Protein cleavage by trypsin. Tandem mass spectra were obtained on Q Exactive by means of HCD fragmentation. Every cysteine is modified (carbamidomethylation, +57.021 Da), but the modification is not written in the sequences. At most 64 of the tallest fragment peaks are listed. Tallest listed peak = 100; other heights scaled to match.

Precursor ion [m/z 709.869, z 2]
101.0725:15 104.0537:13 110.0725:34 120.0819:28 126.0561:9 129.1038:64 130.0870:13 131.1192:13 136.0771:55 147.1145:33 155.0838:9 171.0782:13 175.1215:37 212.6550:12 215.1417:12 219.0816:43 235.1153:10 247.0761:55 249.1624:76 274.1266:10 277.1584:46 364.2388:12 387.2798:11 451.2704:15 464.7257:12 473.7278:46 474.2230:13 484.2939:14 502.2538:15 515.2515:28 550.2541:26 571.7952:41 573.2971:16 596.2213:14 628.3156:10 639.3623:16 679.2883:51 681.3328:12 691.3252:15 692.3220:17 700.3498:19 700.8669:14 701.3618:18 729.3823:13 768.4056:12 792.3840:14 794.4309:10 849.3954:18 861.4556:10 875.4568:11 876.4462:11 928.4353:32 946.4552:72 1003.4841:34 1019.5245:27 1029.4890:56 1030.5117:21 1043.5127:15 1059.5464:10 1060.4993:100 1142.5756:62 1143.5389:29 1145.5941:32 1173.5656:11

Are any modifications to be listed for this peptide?
Nope.

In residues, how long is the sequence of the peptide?
11 residues.

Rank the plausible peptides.
YILTCEHDVLR [0.99]

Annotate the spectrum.
- y1, 175.1215
- y3, 387.2798
- y5, 639.3623
- y6, 768.4056
- y7, 928.4353
- y7++, 464.7257
- y8, 1029.4890
- y8++, 515.2515
- y9, 1142.5756
- y9++, 571.7952
- b2, 277.1584
- y4-H2O, 484.2939
- a2, 249.1624
- precursor-H2O++, 700.8669
- precursor-NH3++, 701.3618
- immonium H, 110.0725
- immonium Y, 136.0771